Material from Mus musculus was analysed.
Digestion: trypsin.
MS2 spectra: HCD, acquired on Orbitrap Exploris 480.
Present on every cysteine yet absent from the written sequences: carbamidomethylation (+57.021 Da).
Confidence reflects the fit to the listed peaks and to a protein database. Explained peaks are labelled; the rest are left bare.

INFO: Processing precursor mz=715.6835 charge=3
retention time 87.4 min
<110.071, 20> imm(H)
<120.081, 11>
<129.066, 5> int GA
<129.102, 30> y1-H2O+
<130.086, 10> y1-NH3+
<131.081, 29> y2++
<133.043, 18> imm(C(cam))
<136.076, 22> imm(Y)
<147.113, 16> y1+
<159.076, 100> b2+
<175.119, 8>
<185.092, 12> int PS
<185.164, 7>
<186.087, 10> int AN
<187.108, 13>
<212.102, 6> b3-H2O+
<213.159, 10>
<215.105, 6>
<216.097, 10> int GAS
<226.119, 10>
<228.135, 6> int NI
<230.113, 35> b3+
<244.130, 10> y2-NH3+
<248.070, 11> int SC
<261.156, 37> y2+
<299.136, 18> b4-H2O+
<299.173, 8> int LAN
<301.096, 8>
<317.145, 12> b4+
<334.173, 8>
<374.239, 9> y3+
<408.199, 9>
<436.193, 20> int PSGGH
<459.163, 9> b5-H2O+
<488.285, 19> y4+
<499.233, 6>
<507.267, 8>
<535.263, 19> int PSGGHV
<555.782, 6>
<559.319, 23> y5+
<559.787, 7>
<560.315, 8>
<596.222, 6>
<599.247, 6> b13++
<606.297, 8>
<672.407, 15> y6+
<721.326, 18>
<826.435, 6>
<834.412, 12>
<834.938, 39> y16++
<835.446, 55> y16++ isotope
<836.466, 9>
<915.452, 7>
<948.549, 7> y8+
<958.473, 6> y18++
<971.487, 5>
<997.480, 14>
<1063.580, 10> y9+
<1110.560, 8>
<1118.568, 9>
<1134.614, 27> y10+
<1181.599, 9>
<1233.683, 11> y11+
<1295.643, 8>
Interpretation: TGASCPSGGHVADIYLANINK - 0.99
Modifications: only the fixed ones
Formula: C91H145N27O31S
Calculated mass: 2144.0321 Da
Matched intensity: 74%
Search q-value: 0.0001
Source protein: SLIT-ROBO Rho GTPase-activating protein 2 (Srgap2, Q91Z67)
Location: 816-836
Species: Mus musculus
Precursor neutral mass: 2144.029 Da
Residues whose order the peaks leave open: T1-G2, P6-H10, I14-Y15